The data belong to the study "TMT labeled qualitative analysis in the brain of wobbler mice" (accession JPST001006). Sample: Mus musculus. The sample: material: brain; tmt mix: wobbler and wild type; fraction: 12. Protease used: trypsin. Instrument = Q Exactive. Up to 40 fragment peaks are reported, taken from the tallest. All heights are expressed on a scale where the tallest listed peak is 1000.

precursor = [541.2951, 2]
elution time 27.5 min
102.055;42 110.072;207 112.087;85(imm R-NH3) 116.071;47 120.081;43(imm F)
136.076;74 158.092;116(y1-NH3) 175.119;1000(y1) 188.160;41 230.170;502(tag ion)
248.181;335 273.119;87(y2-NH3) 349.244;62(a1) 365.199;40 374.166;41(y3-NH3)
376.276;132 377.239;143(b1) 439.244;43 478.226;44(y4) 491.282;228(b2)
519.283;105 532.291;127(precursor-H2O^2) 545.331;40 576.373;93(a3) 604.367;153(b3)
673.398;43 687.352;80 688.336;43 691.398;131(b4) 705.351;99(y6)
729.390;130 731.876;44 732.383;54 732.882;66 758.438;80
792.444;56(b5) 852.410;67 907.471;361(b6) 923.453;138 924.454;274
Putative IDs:
- [+229.1629]-FNISTDR (prob. 99%)
Mods: a TMT 6/10/11-plex tag on the N-terminus
Monoisotopic mass: 1080.5767 Da
Precursor mass error: -0.9 ppm
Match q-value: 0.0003
Precursor neutral mass: 1080.576 Da
Residues whose order the peaks leave open: none